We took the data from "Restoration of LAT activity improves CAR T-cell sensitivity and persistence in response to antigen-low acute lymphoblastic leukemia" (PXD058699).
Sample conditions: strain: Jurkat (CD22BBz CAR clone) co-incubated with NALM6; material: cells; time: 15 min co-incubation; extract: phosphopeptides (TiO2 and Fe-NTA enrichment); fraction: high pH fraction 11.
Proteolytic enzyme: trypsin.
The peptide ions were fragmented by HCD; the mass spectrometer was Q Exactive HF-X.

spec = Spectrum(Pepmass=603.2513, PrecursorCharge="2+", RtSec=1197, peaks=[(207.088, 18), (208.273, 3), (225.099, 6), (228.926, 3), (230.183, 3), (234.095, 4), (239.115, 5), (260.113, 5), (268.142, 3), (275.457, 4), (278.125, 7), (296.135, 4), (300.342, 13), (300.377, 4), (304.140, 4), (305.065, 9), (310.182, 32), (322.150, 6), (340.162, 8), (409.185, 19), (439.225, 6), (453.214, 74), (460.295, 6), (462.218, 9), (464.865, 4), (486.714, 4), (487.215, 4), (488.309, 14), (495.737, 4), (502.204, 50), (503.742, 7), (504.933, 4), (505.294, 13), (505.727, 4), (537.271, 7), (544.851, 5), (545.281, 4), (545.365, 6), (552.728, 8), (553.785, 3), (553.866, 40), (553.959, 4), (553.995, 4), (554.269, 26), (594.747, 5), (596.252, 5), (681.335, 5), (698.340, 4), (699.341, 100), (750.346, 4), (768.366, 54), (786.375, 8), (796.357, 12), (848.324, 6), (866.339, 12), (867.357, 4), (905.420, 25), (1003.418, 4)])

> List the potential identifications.
TTHS[Phospho]PYEER[Label:13C(6)], 99%

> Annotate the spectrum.
239.115 internal-TH | 305.065 internal-HS[Phospho] | 310.182 y2 | 322.150 b3-H2O | 340.162 b3 | 409.185 b4-H3PO4 | 439.225 y3 | 453.214 y7-H3PO4++ | 502.204 y7++ | 503.742 y8-H3PO4++ | 552.728 y8++ | 554.269 p-H3PO4++ | 681.335 y5-H2O | 699.341 y5 | 768.366 y6-H3PO4 | 848.324 y6-H2O | 866.339 y6 | 905.420 y7-H3PO4